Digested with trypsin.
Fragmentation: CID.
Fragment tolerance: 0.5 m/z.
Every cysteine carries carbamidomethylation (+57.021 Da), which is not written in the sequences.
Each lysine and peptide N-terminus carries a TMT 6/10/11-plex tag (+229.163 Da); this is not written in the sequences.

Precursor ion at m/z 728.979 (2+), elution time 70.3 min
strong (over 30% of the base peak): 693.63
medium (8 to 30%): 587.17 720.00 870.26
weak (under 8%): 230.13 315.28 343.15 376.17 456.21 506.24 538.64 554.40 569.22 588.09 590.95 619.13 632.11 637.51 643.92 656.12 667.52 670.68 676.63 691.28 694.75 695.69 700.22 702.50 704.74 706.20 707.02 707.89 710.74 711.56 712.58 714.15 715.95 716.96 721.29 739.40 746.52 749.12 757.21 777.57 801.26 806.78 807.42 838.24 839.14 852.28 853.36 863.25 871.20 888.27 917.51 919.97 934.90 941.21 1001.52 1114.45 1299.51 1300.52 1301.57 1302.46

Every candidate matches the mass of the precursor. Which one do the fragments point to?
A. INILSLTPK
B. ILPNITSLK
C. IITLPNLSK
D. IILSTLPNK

Candidate D: IILSTLPNK. Count of matched b and y ions: 3 for A, 6 for B, 6 for C and 13 for D.

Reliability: 0.99
Identified fragments:
m/z 376.17: y1
m/z 587.17: y3
m/z 700.22: y4
m/z 801.26: y5
m/z 888.27: y6
m/z 1001.52: y7
m/z 1114.45: y8
m/z 343.15: b1
m/z 456.21: b2
m/z 656.12: b4
m/z 757.21: b5
m/z 739.40: b5-H2O
m/z 852.28: b6-H2O
m/z 870.26: b6 or y6-H2O
m/z 720.00: precursor-H2O^2
m/z 588.09: y3 iso1
m/z 853.36: b6-H2O iso1